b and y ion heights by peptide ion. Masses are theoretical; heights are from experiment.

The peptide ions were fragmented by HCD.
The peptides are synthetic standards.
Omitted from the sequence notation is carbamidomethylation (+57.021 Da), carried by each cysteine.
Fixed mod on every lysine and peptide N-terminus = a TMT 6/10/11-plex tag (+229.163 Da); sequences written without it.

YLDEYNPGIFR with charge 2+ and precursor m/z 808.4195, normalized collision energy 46
175.119: 87 "y1"
322.187: 13 "y2"
393.234: 53 "b1"
506.318: 17 "b2"
589.346: 24 "y5"
621.345: 100 "b3"
703.389: 8 "y6"
750.387: 67 "b4"
866.452: 12 "y7"
913.450: 15 "b5"
995.495: 21 "y8"
1027.493: 16 "b6"

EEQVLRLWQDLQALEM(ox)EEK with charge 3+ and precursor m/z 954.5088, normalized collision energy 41
253.163: 20 "y2++"
359.213: 41 "b1"
376.276: 100 "y1"
488.255: 33 "b2"
492.787: 14 "b6++"
505.318: 30 "y2"
549.329: 5 "b7++"
616.314: 61 "b3"
634.361: 23 "y3"
642.369: 5 "b8++"
706.398: 12 "b9++"
715.382: 65 "b4"
763.912: 89 "b10++"
820.454: 18 "b11++"
828.466: 38 "b5"
884.483: 39 "b12++"
920.002: 14 "b13++"
976.544: 7 "b14++"
984.568: 7 "b6"
1097.652: 6 "b7"
1526.816: 18 "b10"

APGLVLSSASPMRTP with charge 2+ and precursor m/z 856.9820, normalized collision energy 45
116.071: 10 "y1"
217.118: 7 "y2"
301.207: 100 "b1"
373.219: 4 "y3"
398.260: 5 "b2"
455.282: 23 "b3"
568.366: 46 "b4"
601.313: 14 "y5"
667.434: 43 "b5"
688.345: 7 "y6"
759.382: 4 "y7"
780.518: 13 "b6"
846.414: 6 "y8"
867.550: 5 "b7"
933.446: 10 "y9"
1025.619: 3 "b9"
1046.530: 11 "y10"
1145.598: 6 "y11"
1315.704: 6 "y13"
1412.757: 17 "y14"

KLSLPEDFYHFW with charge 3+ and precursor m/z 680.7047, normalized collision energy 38
205.097: 6 "y1"
294.218: 2 "b1++"
350.760: 2 "b2++"
352.166: 6 "y2"
394.276: 10 "b3++"
450.818: 14 "b4++"
489.224: 3 "y3"
563.865: 6 "b6++"
587.428: 2 "b1"
621.379: 100 "b7++"
694.913: 47 "b8++"
700.512: 1 "b2"
776.445: 15 "b9++"
787.544: 3 "b3"
900.628: 5 "b4"
1241.751: 3 "b7"
1388.819: 2 "b8"

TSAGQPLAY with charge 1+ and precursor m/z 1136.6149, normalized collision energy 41
182.081: 5 "y1"
253.118: 4 "y2"
331.218: 57 "b1"
418.250: 70 "b2"
489.287: 66 "b3"
546.308: 100 "b4"
674.367: 75 "b5"
771.420: 8 "b6"
884.504: 5 "b7"

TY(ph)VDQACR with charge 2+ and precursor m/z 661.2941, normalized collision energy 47
175.119: 100 "y1"
331.218: 47 "b1"
335.150: 21 "y2"
406.187: 23 "y3"
534.245: 90 "y4"
574.248: 48 "b2"
649.272: 9 "y5"
673.316: 30 "b3"
748.341: 4 "y6"
788.343: 61 "b4"
916.401: 12 "b5"

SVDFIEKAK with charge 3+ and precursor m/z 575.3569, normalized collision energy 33
317.202: 15 "b1"
376.276: 18 "y1"
402.789: 35 "y3++"
416.271: 10 "b2"
447.313: 17 "y2"
467.310: 16 "y4++"
523.852: 9 "y5++"
531.298: 59 "b3"
597.387: 100 "y6++"
639.379: 13 "b7++"
654.900: 19 "y7++"
674.897: 13 "b8++"
678.366: 12 "b4"
704.434: 16 "y8++"
791.450: 6 "b5"
804.571: 3 "y3"
920.493: 6 "b6"
933.613: 3 "y4"

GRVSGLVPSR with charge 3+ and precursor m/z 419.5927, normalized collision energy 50
175.119: 100 "y1"
180.106: 2 "y3++"
222.150: 19 "b2++"
262.151: 17 "y2"
271.684: 3 "b3++"
287.192: 20 "b1"
315.200: 5 "b4++"
343.711: 28 "b5++"
359.204: 48 "y3"
400.253: 6 "b6++"
443.293: 5 "b2"
458.272: 10 "y4"
571.356: 2 "y5"
628.378: 6 "y6"
629.393: 5 "b4"
686.415: 15 "b5"
715.410: 9 "y7"
799.499: 5 "b6"
814.478: 3 "y8"

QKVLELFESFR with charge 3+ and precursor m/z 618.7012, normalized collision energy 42
120.081: 79 "Imm-F"
175.119: 70 "y1"
322.187: 9 "y2"
358.247: 50 "b2++"
407.781: 41 "b3++"
409.219: 43 "y3"
464.323: 34 "b4++"
528.845: 100 "b5++"
538.262: 7 "y4"
585.387: 53 "b6++"
658.921: 17 "b7++"
685.330: 12 "y5"
715.487: 2 "b2"
723.442: 14 "b8++"
748.937: 7 "y10++"
766.958: 4 "b9++"
798.414: 16 "y6"
814.555: 2 "b3"
840.492: 5 "b10++"
927.457: 10 "y7"
1040.541: 10 "y8"
1056.682: 3 "b5"
1139.609: 6 "y9"
1169.766: 1 "b6"

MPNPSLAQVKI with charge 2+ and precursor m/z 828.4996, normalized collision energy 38
361.211: 100 "b1"
458.263: 4 "b2"
489.360: 35 "y2"
542.850: 10 "y8++"
572.306: 23 "b3"
588.428: 20 "y3"
648.398: 4 "y10++"
669.359: 1 "b4"
716.487: 19 "y4"
756.391: 8 "b5"
762.952: 12 "b10++"
787.524: 26 "y5"
869.475: 8 "b6"
900.608: 10 "y6"
940.512: 7 "b7"
987.640: 6 "y7"
1068.571: 9 "b8"
1084.693: 29 "y8"
1167.639: 5 "b9"
1198.736: 4 "y9"
1295.788: 40 "y10"

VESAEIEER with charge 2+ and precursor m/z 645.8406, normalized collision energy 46
175.119: 100 "y1"
304.162: 74 "y2"
329.239: 30 "b1"
433.204: 5 "y3"
458.281: 30 "b2"
545.313: 40 "b3"
546.288: 22 "y4"
616.350: 45 "b4"
675.331: 3 "y5"
745.393: 76 "b5"
833.400: 13 "y7"
858.477: 7 "b6"
962.443: 8 "y8"
987.520: 3 "b7"

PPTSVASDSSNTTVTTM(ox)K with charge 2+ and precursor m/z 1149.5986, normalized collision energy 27
376.276: 33 "y1"
523.311: 17 "y2"
624.359: 33 "y3"
711.424: 33 "b5"
725.406: 50 "y4"
782.461: 33 "b6"
824.475: 17 "y5"
984.520: 100 "b8"
1071.552: 17 "b9"
1314.677: 50 "y10"

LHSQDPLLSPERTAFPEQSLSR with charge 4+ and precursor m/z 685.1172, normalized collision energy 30
175.119: 2 "y1"
240.660: 5 "b2++"
284.176: 4 "b3++"
343.254: 5 "b1"
348.206: 10 "b4++"
405.719: 100 "b5++"
408.714: 8 "y7++"
454.245: 29 "b6++"
462.267: 3 "y4"
480.313: 13 "b2"
482.248: 1 "y8++"
510.787: 23 "b7++"
567.345: 10 "b3"
590.326: 6 "y5"
592.326: 2 "b14+++"
610.845: 2 "b9++"
643.346: 9 "y17+++"
646.341: 4 "y11++"
695.404: 5 "b4"
719.368: 3 "y6"
759.389: 28 "y13++"
802.905: 54 "y14++"
810.431: 32 "b5"
816.421: 11 "y7"
859.447: 60 "y15++"
887.986: 4 "b14++"
907.484: 1 "b6"
915.989: 15 "y16++"
961.520: 5 "b15++"
963.489: 2 "y8"
964.515: 71 "y17++"
1020.568: 2 "b7"
1022.029: 11 "y18++"
1135.574: 1 "y10"